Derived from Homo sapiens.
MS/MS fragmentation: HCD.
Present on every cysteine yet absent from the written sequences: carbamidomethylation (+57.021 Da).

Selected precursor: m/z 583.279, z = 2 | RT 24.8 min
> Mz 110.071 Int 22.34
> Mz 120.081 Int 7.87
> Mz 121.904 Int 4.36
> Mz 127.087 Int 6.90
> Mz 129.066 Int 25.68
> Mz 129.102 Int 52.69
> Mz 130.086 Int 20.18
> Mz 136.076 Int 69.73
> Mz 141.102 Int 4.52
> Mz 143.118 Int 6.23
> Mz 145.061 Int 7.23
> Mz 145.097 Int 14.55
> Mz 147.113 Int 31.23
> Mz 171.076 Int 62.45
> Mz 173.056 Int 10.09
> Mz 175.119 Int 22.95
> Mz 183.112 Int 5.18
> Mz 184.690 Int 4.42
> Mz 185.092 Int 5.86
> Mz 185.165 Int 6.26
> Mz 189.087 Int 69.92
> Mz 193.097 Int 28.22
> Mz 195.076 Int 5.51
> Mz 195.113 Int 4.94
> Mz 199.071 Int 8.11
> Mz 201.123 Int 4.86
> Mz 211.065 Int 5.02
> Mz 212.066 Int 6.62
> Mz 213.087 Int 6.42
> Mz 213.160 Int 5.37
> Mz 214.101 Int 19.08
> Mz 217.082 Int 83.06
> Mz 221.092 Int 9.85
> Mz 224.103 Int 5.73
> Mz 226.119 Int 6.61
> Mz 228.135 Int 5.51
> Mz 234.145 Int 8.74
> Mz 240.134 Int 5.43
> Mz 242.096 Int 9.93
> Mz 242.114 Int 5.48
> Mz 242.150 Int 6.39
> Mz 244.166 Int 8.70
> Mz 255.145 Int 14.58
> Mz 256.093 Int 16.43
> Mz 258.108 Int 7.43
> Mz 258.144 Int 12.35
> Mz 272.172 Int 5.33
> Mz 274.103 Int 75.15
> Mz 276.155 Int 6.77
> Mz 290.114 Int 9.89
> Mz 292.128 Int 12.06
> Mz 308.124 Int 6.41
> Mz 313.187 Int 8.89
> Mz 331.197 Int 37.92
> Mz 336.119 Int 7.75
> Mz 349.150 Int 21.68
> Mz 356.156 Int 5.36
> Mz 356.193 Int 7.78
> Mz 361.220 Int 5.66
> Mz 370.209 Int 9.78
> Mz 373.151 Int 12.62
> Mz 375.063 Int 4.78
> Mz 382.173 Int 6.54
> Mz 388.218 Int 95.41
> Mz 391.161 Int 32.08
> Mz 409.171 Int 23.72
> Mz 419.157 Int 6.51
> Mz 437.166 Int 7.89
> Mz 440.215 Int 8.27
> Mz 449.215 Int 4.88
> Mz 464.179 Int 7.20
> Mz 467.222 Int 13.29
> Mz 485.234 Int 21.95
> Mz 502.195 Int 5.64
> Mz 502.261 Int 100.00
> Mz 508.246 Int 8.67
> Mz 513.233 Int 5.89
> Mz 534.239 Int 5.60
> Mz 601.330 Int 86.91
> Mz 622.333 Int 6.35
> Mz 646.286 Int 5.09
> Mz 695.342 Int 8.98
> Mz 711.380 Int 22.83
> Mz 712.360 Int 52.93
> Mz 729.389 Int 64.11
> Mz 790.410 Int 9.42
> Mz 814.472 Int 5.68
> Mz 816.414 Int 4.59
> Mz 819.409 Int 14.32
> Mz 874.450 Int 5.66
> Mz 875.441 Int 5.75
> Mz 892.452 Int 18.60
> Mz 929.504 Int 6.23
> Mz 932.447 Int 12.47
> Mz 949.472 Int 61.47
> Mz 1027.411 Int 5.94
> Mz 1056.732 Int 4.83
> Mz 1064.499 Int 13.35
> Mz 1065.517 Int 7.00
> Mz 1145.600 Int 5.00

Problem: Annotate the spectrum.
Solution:
147.113	y1 +K
234.145	y2 +S
331.197	y3 +P
388.218	y4 +G
502.261	y5 +N
601.330	y6 +V
729.389	y7 +Q
892.452	y8 +Y
949.472	y9 +G
1064.499	y10 +D
217.082	b2 +TD
274.103	b3 +G
437.166	b4 +Y
129.102	y1-H2O
130.086	y1-NH3
313.187	y3-H2O
370.209	y4-H2O
485.234	y5-NH3
711.380	y7-H2O
712.360	y7-NH3
356.193	y7-H2O^2
932.447	y9-NH3
199.071	b2-H2O
256.093	b3-H2O
419.157	b4-H2O
646.286	b6-H2O
189.087	a2
409.171	a4
145.061	internal DG-CO
173.056	internal DG
185.092	internal PS
193.097	internal GY-CO
221.092	internal GY
224.103	internal GPS-H2O
228.135	internal QV
242.114	internal GPS
292.128	internal YQ
336.119	internal DGY
349.150	internal GYQ
356.156	internal NGPS
464.179	internal DGYQ
136.076	immonium Y

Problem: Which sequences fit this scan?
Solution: {"TDGYQVNGPSK": "confident, 99%"}

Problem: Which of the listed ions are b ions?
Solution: b2, b3 and b4.

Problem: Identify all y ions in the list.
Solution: y1, y2, y3, y4, y5, y6, y7, y8, y9 and y10.